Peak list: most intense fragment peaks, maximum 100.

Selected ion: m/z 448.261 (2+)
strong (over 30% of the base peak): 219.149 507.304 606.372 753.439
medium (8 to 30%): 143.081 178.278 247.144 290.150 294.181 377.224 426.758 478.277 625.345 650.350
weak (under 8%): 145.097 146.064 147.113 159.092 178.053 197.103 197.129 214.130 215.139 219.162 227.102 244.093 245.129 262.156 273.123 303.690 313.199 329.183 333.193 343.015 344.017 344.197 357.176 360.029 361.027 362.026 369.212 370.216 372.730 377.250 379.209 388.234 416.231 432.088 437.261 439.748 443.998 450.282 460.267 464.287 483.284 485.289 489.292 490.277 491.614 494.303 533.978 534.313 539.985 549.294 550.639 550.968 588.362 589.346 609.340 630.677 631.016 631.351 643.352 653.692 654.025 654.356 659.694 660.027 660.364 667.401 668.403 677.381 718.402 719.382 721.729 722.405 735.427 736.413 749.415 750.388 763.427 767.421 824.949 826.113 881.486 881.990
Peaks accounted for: 147.113 y1, 294.181 y2, 450.282 y3, 507.304 y4, 606.372 y5, 303.690 y5++, 753.439 y6, 377.224 y6++, 143.081 b1, 290.150 b2, 749.415 b6, 489.292 y4-H2O, 490.277 y4-NH3, 589.346 y5-NH3, 736.413 y6-NH3, 262.156 a2, 439.748 precursor-NH3++, 214.130 int(GR), 219.149 int(FV-CO), 247.144 int(FV), 313.199 int(VGR), 460.267 int(FVGR)
Best match: [Carbamyl]-VFVGRFK
How sure: likely
Precursor neutral mass: 894.507 Da

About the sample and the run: Species listed for the study: Homo sapiens and Mus musculus. Sample details: genotype: JMJD5 wild type. The protease used was trypsin. Fragmentation by HCD; spectra measured on Orbitrap Fusion Lumos.